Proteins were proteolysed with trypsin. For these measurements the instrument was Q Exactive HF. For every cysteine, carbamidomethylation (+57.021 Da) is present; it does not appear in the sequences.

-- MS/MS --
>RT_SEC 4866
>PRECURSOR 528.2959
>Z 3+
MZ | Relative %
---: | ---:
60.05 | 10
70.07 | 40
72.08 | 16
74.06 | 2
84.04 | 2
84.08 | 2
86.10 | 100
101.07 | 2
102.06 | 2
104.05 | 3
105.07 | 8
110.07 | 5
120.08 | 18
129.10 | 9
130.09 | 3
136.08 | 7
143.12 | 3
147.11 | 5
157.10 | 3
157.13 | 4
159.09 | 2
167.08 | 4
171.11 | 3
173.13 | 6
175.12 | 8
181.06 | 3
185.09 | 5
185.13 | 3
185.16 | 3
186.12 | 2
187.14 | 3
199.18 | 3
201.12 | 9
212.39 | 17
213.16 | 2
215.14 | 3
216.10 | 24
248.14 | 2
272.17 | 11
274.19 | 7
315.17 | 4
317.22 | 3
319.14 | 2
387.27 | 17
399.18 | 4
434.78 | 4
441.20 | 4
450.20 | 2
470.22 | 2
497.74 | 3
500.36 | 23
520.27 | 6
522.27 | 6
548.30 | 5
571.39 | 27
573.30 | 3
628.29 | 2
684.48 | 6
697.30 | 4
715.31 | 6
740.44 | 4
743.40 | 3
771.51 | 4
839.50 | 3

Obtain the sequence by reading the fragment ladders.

The precursor at m/z 528.2959 with charge 3+ has a neutral mass of 1581.866 Da.

The y series is read from the C-terminus and starts from water plus a proton (19.018):
y1 175.12: +156.10 = R
y2 274.19: +99.07 = V
y3 387.27: +113.08 = L/I
y4 500.36: +113.09 = L/I
y5 571.39: +71.03 = A
y6 684.48: +113.09 = L/I
y7 771.51: +87.03 = S
From the last y ion to the whole peptide (MH+): 811.36 = an unresolved gap

For the b series, read from the N-terminus and start from a proton (1.007):
b ion 399.18: +398.17 = an unresolved gap
b ion 470.22: +71.04 = A
b ion 628.29: +158.07 = a gap, perhaps A + S, or G + T
b ion 715.31: +87.02 = S

Between the cleavages of b 715.31 and y 771.51, by the precursor mass: 97.06 = P

These singly charged ions give only part of the sequence: [398.17 Da]A[158.07 Da]SPSLALLVR. Mass does not tell L from I, so L stands for either.

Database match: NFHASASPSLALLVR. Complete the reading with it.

NFH weighs 398.170, for the gap of 398.17.
SA weighs 158.069, for the gap of 158.07.
Peptide mass: 1581.863 Da (calculated).

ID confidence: 99%
Assignments: y1+ (175.12); y2+ (274.19); y3+ (387.27); y4+ (500.36); y5+ (571.39); y6+ (684.48); y7+ (771.51); y8++ (434.78); b3+ (399.18); b4+ (470.22); b6+ (628.29); b7+ (715.31); b9++ (450.20); b7-H2O+ (697.30); b9-H2O++ (441.20); b10-H2O++ (497.74); int SP-CO (157.10); int LA-CO (157.13); int SP-H2O (167.08); int SL-CO (173.13); int SP (185.09); int LA (185.13); int LV-CO (185.16); int SL (201.12); int LV (213.16); imm S (60.05); imm P (70.07); imm V (72.08); imm L/I (86.10); imm H (110.07); imm F (120.08)
Further peaks fit a co-eluting peptide: SQVYFIGLK (2+), giving y1+ (147.11); b2+ (216.10); b3+ (315.17); y3+ (317.22); y6+ (740.44); y7+ (839.50)